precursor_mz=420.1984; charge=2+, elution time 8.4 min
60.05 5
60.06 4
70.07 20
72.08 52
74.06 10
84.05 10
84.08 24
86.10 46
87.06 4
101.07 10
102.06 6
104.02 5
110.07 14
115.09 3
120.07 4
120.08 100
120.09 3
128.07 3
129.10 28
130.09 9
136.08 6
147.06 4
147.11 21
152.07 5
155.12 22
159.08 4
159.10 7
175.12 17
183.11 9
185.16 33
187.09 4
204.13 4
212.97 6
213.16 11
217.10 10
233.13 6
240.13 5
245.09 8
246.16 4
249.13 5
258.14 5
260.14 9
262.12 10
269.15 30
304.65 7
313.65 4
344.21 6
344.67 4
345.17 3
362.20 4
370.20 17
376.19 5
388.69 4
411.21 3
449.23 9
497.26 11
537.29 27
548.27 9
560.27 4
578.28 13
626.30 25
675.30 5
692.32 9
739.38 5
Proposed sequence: FNESSQK
Chance of being right: 99%
Other contenders: n/a
PTMs: none; Elemental formula: C35H54N10O14; Calculated monoisotopic mass: 838.3821 Da; Mass error: +0.2 ppm; Share of listed intensity explained: 37%; Bond coverage: 5 of 6; Taxon: Bos taurus; Neutral mass: 838.382 Da; Residues the ladder does not order: S5-Q6
Fragment assignments: {"60.05": "immonium S", "84.05": "immonium E-H2O", "84.08": "immonium K-NH3", "87.06": "immonium N", "101.07": "immonium Q", "102.06": "immonium E", "120.08": "immonium F", "129.10": "y(1)-H2O", "130.09": "y(1)-NH3", "147.11": "y(1)", "245.09": "b(2)-NH3", "258.14": "y(2)-NH3", "262.12": "b(2)", "345.17": "y(3)-NH3", "362.20": "y(3)", "449.23": "y(4)", "560.27": "y(5)-H2O", "578.28": "y(5)", "675.30": "y(6)-NH3", "692.32": "y(6)"}

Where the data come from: The biological source of the sample is Bos taurus. Experimental condition: strain: German Holstein; material: kidney cortex and medulla; medium: total mixed ration, 15% crude protein. Digested with trypsin. Instrument | Q Exactive HF.